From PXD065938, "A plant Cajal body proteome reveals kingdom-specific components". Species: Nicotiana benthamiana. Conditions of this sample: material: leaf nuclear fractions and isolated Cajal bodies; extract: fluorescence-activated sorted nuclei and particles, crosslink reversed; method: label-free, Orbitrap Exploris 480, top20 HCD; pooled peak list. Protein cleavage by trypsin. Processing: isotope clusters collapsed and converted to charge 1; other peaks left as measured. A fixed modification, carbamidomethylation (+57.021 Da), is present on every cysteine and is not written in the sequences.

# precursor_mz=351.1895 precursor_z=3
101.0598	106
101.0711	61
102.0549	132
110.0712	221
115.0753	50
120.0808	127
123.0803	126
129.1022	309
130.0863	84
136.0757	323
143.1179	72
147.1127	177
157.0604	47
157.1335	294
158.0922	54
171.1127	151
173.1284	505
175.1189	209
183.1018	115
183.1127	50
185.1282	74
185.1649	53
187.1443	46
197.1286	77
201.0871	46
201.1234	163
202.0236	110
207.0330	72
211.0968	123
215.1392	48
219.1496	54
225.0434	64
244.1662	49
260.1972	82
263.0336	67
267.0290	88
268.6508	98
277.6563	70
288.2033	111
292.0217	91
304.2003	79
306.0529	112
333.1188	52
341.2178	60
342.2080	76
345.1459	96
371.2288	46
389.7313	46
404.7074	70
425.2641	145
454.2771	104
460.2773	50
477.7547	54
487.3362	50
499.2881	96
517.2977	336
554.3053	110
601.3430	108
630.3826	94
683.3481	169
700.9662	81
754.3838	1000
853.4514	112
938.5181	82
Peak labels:
  175.1189 y1
  288.2033 y2
  425.2641 y3
  554.3053 y4
  277.6563 y4^2
  683.3481 y5
  754.3838 y6
  853.4514 y7
  477.7547 y8^2
  158.0922 y1-17
  268.6508 y4-18^2
  171.1127 a2
  102.0549 immonium E
  110.0712 immonium H
Sequence: PTVAEEHLR (near certain, 99%)
Monoisotopic mass: 1050.5458 Da
Precursor error: +0.8 ppm
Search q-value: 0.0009
Specificity: one end was not made by the enzyme